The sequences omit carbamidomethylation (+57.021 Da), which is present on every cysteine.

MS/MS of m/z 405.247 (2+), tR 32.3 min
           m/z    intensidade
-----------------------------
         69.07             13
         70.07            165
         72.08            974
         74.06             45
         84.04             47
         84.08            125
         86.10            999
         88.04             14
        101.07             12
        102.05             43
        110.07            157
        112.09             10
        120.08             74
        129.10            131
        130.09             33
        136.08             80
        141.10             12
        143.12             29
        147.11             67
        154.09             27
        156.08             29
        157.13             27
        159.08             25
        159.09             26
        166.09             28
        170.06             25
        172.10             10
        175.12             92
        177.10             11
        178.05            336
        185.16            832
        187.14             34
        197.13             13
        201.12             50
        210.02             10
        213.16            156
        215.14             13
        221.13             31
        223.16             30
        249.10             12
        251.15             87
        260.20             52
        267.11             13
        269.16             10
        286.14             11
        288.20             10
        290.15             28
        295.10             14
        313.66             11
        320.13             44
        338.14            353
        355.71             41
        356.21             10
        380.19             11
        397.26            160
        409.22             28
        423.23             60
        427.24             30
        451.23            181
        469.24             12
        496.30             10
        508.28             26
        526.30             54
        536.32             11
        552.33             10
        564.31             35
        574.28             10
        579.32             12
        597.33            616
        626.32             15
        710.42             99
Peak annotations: 147.11 -> y1 +K | 260.20 -> y2 +L | 397.26 -> y3 +H | 526.30 -> y4 +E | 597.33 -> y5 +A | 710.42 -> y6 +I | 355.71 -> y6(2+) | 213.16 -> b2 +VI | 129.10 -> y1-18 | 130.09 -> y1-17 | 508.28 -> y4-18 | 579.32 -> y5-18 | 185.16 -> a2 | 223.16 -> internal-HL-28 | 249.10 -> internal-EH-18 | 251.15 -> internal-HL | 267.11 -> internal-EH | 320.13 -> internal-AEH-18 | 338.14 -> internal-AEH | 380.19 -> internal-EHL | 451.23 -> internal-IAEH | 72.08 -> imm V | 84.04 -> imm E-18 | 84.08 -> imm K-17 | 86.10 -> imm L/I | 102.05 -> imm E | 110.07 -> imm H
First choice: VIAEHLK 99%
Theoretical neutral mass: 808.4807 Da; Bond coverage: 6 of 6; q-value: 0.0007; From protein: 5-methyltetrahydropteroyltriglutamate-homocysteine S-methyltransferase (RAM_26780, A0A9R0P042); Protein positions: 267-273; Protein's organism: Amycolatopsis mediterranei; Measured neutral mass: 808.479 Da; Order not fixed by the main ion series: none

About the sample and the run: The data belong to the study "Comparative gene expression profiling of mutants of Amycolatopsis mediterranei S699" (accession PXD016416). Source organism: Amycolatopsis mediterranei S699. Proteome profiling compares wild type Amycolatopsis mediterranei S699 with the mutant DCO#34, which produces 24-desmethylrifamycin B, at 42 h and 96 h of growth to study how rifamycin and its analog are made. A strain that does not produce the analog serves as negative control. Recorded for this sample: material: cells. Digestion protease: trypsin. The instrument in this experiment was Q Exactive.